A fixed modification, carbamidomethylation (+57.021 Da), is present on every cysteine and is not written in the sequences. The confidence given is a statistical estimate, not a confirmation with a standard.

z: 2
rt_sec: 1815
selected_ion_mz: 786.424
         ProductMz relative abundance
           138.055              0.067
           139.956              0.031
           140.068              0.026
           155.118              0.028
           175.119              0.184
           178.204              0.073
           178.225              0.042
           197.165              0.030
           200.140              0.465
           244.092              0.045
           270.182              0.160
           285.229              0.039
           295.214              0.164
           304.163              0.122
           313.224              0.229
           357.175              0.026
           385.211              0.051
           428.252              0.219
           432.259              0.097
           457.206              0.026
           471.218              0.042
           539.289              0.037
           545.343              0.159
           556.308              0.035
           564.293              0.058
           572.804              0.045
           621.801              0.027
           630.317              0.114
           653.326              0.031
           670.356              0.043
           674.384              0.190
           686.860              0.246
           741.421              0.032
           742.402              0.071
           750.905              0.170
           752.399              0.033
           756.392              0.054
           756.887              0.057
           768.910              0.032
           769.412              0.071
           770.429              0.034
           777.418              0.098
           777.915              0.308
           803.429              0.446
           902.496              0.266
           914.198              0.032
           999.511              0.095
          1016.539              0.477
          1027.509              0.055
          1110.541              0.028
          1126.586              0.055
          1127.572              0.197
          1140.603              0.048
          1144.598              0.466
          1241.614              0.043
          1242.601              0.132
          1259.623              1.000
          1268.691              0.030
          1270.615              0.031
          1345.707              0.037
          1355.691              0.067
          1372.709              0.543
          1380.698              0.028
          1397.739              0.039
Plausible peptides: {"AKIDQNVEELKER": "almost certain, 99%"}
Modified residues: none
Elemental formula: C66H114N20O24
Share of listed intensity explained: 89%
Backbone bonds with an ion: 12 of 12
From protein: Apolipoprotein A-IV (EGK_06926, G7NC44)
Position in protein: 188-200
Precursor neutral mass: 1570.833 Da
Residues whose order the peaks leave open: none
Assignments: 175.119 y1, 200.140 b2, 244.092 int DQ, 285.229 a3, 295.214 b3-H2O, 304.163 y2, 313.224 b3, 357.175 int IDQ, 385.211 b7(2+), 428.252 b4, 432.259 y3, 457.206 int DQNV, 471.218 int IDQN, 539.289 b5-NH3, 545.343 y4, 556.308 b5, 564.293 y9-NH3(2+), 572.804 y9(2+), 621.801 y10-NH3(2+), 630.317 y10(2+), 653.326 b6-NH3, 670.356 b6, 674.384 y5, 686.860 y11(2+), 750.905 y12(2+), 752.399 b7-NH3, 777.418 prec-H2O(2+), 777.915 prec-NH3(2+), 803.429 y6, 902.496 y7, 999.511 y8-NH3, 1016.539 y8, 1027.509 b9, 1126.586 y9-H2O, 1127.572 y9-NH3, 1140.603 b10, 1144.598 y9, 1241.614 y10-H2O, 1242.601 y10-NH3, 1259.623 y10, 1268.691 b11, 1355.691 y11-NH3, 1372.709 y11, 1380.698 b12-NH3, 1397.739 b12

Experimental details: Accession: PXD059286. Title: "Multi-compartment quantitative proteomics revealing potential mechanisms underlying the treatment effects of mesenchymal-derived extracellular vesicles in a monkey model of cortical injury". The sample material stems from Macaca mulatta. Conditions of this sample: material: depleted plasma; health: cortical injury of primary motor cortex; time: 14 days after injury (before second infusion). The protease used was trypsin. The fragmentation method was HCD, and the measurements were made on Orbitrap Fusion Lumos.